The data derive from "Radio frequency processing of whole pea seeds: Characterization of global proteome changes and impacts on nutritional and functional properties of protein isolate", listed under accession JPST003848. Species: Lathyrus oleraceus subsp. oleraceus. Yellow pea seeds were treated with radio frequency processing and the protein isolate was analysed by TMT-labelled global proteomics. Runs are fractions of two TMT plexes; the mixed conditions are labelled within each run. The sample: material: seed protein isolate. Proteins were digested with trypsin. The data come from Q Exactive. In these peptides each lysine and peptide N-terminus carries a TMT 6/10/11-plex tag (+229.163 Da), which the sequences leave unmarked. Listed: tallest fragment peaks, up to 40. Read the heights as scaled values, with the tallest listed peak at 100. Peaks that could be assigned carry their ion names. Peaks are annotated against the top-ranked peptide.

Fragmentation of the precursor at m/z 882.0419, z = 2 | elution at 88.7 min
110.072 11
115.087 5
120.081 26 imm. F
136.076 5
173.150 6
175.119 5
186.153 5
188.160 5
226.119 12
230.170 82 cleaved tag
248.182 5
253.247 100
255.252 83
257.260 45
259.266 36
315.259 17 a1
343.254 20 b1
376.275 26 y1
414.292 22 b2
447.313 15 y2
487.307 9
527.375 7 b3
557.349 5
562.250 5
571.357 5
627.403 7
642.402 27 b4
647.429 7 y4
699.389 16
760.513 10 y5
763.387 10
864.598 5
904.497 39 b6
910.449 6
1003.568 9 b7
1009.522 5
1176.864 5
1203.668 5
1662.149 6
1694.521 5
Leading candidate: IALDFDVLSIAK [99%]
Modifications: only the fixed ones
Calculated monoisotopic mass: 1762.0646 Da
Mass error: +2.6 ppm
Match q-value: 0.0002
Protein match: Phospholipase A-2-activating protein (KIW84_074342, A0A9D4ZXX3)
Position in protein: 720-731
Protein's organism: Pisum sativum